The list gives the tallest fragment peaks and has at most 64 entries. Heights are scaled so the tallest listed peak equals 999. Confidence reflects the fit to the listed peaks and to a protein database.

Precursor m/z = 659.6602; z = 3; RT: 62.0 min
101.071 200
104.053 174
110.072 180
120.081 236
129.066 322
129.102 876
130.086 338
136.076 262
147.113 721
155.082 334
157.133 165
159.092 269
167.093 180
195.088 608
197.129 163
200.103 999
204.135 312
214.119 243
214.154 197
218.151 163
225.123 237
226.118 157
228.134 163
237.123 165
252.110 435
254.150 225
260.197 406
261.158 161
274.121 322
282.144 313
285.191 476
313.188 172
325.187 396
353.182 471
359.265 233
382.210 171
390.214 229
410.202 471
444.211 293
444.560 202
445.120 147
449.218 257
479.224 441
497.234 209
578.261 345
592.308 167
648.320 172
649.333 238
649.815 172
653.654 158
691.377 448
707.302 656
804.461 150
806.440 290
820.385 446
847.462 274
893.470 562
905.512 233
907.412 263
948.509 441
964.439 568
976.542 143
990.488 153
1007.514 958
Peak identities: {"147.11": "y1 +K", "204.14": "y2 +G", "390.21": "y3 +W", "691.38": "y6 +TSL", "804.46": "y7 +I", "905.51": "y8 +T", "976.54": "y9 +A", "252.11": "b2 +[+57.0215]-GH", "129.10": "y1-H2O", "130.09": "y1-NH3", "578.26": "b10-H2O++", "653.65": "parent-H2O+++", "444.21": "internal-EDKA", "110.07": "imm. H", "120.08": "imm. F", "159.09": "imm. W"}
ID: [+57.0215]-GHFTEEDKATITSLWGK
How sure: 35%
Next best: GH[+57.0215]FTEEDKATITSLWGK (prob. 25%); GHFTEE[+57.0215]DKATITSLWGK (prob. 5%); GHFTE[+57.0215]EDKATITSLWGK (prob. 5%)
The site of the modification is ambiguous.

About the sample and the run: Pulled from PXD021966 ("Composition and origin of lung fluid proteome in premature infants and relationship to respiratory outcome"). The specimen is from Homo sapiens. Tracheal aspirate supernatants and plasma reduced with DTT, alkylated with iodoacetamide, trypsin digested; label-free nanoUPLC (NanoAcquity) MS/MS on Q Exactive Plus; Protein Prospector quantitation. The sample: material: blood plasma; clinical group: intubated premature infant with lung injury. Digested with trypsin. Spectra were acquired by HCD fragmentation.